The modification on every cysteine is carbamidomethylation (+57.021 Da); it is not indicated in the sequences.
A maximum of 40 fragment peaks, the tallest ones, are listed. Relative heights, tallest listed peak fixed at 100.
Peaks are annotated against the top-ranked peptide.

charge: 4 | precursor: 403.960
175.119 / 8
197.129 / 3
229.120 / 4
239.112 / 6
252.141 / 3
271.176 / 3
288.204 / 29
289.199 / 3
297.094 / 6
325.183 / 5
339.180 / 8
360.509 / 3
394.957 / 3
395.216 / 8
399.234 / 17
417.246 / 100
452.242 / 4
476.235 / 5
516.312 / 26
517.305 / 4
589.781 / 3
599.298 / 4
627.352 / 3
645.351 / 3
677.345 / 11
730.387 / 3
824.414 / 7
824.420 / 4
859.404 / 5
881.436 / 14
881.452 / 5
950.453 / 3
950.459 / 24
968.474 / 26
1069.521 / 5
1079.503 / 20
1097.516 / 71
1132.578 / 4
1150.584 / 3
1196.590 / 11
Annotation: 175.119 y1+ +R, 288.204 y2+ +L, 417.246 y3+ +E, 516.312 y4+ +V, 645.351 y5+ +E, 239.112 b2+ +TH, 395.216 b3+ +R, 452.242 b4+ +G, 677.345 b6+ +PQ, 339.180 b6++, 824.414 b7+ +F, 881.436 b8+ +G, 968.474 b9+ +S, 1097.516 b10+ +E, 1196.590 b11+ +V, 271.176 y2-NH3+, 399.234 y3-H2O+, 627.352 y5-H2O+, 950.459 b9-H2O+, 1079.503 b10-H2O+, 589.781 b11-H2O++, 1069.521 a10+, 229.120 int. EV
Rank 1: THRGPQFGSEVELR
Probability: 99%
Alternative assignments: none found
Modifications: none; Formula: C69H109N23O22; Observed mass: 1611.811 Da; Order not fixed by the main ion series: T1-H2, P5-Q6

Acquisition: Biological source: Sus scrofa domesticus. Experimental condition: material: spermatozoa. Protein digestion was performed with trypsin. Analysis was carried out on TripleTOF 5600.